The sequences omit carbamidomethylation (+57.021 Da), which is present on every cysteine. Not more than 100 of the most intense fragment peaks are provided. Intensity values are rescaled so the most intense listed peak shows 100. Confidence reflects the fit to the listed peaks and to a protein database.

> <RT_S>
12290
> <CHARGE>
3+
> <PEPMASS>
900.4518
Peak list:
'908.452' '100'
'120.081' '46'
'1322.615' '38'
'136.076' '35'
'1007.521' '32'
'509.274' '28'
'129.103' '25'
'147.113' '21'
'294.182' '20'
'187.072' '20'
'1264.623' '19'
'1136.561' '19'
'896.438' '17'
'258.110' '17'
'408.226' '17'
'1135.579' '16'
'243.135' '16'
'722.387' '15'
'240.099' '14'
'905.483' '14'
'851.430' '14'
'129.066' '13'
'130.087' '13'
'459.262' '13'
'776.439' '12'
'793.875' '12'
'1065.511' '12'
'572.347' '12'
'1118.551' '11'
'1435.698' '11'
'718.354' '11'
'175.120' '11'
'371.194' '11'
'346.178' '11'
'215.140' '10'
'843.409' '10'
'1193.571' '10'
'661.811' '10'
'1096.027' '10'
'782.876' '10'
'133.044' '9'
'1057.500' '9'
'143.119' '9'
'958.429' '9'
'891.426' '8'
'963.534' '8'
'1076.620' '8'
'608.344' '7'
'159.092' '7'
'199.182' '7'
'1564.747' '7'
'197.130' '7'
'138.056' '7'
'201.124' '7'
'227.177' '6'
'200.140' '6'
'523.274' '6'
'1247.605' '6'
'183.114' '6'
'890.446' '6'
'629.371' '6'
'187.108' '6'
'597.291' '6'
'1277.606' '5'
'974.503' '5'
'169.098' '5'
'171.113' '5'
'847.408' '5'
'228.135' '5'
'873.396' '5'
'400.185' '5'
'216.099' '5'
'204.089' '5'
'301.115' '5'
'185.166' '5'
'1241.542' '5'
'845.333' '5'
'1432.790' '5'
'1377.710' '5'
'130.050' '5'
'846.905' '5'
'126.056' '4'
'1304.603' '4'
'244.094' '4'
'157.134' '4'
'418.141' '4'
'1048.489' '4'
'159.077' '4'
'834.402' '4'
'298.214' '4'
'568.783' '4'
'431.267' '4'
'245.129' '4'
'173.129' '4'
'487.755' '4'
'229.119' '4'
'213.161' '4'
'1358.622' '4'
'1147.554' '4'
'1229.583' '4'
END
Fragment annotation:
y1 147.113
y2 294.182
y3 408.226
y4 509.274
y5 608.344
y6 722.387
y7 851.430
y8 908.452
y9 1007.521
y10 1135.579
y11 1264.623
y12 1377.710
b3 346.178
b4 459.262
b5 572.347
b6 629.371
b7 776.439
b8 905.483
b9 1065.511
b11 1193.571
b12 1322.615
b13 1435.698
b14 1564.747
y1-H2O 129.103
y1-NH3 130.087
y7-NH3 834.402
y8-H2O 890.446
y8-NH3 891.426
y11-NH3 1247.605
b12-H2O 1304.603
a2 171.113
a4 431.267
internal-AG 129.066
internal-GE-CO 159.077
internal-VT-CO 173.129
internal-VT-H2O 183.114
internal-GE 187.072
internal-IL-CO 199.182
internal-QV-CO 200.140
internal-VT 201.124
internal-EI-CO 215.140
internal-TN 216.099
internal-IL 227.177
internal-QV 228.135
internal-EQ-H2O 240.099
internal-EI 243.135
internal-EN 244.094
internal-PF 245.129
internal-EQ 258.110
internal-GEN 301.115
internal-IEQ 371.194
internal-VGEN 400.185
internal-ECAG 418.141
imm F 120.081
imm C(cam) 133.044
Top candidate: TPFILGFECAGEIEQVGENVTNFK, probability 0.80; or PTFILGFECAGEIEQVGENVTNFK, probability 0.20
These differ by one swap of neighbours.

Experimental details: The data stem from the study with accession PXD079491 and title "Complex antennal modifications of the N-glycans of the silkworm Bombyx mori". Species sampled: Bombyx mori. Sample conditions: extract: HILIC glycopeptide enrichment, trypsin in-solution digest. Digestion of the proteins employed trypsin. These are HCD spectra acquired on Q Exactive HF.